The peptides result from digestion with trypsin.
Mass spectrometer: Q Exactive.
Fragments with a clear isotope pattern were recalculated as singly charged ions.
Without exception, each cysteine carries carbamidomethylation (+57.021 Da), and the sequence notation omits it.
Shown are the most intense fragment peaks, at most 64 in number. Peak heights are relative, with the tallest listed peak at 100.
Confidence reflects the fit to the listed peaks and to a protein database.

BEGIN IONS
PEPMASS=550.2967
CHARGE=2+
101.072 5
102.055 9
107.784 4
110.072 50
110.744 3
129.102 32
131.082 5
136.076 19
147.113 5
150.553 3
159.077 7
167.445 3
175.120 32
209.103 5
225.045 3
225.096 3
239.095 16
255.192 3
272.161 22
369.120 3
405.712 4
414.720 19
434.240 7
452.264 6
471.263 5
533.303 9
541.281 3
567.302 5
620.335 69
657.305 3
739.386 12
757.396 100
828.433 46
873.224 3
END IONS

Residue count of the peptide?
It contains 11 residues.

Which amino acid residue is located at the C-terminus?
Arginine, i.e. R.

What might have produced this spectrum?
1) SAIAHSVSATR - near certain

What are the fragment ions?
757.40 is y(7) | 620.34 is y(6) | 110.07 is Imm-H | 828.43 is y(8) | 175.12 is y(1) | 272.16 is b(3) | 414.72 is y(8)++ | 739.39 is y(7)-H2O | 533.30 is y(5) | 434.24 is y(4) | 159.08 is b(2) | 131.08 is a(2) | 209.10 is internal AH | 471.26 is y(9)++ | 405.71 is y(8)-H2O++ | 225.10 is internal HS

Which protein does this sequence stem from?
Flagellar attachment zone protein 1 conserved domain-containing protein (Tb03.27F10.360, Q57WY4), residues 304 to 314.

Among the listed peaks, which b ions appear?
b2 and b3.